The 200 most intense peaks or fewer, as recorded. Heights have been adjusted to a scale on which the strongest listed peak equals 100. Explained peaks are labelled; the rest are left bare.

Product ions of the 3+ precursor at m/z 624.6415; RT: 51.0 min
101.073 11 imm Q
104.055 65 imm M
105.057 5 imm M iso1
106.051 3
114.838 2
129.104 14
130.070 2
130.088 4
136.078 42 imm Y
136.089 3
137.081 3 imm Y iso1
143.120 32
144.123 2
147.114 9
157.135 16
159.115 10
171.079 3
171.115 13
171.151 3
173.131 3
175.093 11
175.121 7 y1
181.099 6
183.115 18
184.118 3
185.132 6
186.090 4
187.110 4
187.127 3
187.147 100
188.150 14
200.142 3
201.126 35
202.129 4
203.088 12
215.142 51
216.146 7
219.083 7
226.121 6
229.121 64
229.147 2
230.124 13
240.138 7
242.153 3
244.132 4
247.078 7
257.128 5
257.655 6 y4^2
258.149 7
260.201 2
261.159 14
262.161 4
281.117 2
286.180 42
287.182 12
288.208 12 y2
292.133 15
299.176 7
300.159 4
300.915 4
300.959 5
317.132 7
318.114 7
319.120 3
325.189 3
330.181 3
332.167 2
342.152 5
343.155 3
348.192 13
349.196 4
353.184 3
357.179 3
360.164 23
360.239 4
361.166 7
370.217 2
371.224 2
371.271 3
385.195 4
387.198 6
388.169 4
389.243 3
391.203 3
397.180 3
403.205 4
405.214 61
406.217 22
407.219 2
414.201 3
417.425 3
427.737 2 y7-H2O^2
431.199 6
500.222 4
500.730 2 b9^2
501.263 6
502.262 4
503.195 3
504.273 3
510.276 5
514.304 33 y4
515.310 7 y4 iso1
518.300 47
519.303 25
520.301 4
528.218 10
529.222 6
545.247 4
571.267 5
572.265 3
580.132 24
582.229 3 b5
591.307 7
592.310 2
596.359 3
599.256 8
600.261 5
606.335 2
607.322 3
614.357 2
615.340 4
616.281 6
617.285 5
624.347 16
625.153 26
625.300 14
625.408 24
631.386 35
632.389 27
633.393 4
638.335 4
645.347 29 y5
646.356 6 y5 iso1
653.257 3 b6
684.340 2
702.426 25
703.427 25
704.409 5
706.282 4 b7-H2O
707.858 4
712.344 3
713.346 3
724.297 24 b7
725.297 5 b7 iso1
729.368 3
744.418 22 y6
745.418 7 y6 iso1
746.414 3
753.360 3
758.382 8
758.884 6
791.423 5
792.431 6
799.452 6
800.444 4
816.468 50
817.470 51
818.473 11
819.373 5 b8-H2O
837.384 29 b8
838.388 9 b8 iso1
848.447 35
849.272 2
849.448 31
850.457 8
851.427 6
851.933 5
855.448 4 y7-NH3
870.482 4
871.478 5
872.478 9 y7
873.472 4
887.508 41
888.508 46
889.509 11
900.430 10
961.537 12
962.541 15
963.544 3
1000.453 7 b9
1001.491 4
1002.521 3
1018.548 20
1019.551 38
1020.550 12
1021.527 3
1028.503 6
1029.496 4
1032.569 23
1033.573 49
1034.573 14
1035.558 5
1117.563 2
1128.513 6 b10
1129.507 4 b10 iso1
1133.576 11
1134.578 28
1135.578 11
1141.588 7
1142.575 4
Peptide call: EAEHDAAIYQVMPELR, high, 90%
Monoisotopic mass: 1870.8883 Da | Precursor error: +7.6 ppm | Share of listed intensity explained: 16% | Backbone bonds with an ion: 10 of 15 | Measured neutral mass: 1870.903 Da
Probable co-eluting peptide: LDMANALLGSNK [z=2] - y1 147.114, b2 229.121, y2 261.159, y3 348.192, b3 360.164, y4 405.214, b4 431.199, y5 518.300, b5 545.247, b6 616.281, y6 631.386, y7 702.426, b7 729.368, y8 816.468, y9 887.508, y10 1018.548, y11 1133.576

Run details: Recorded for this sample: material: bacterial cells; medium: meat simulation medium; time: exponential growth phase. Protease: trypsin. Instrument used: Q Exactive HF-X. Fragmentation used: HCD.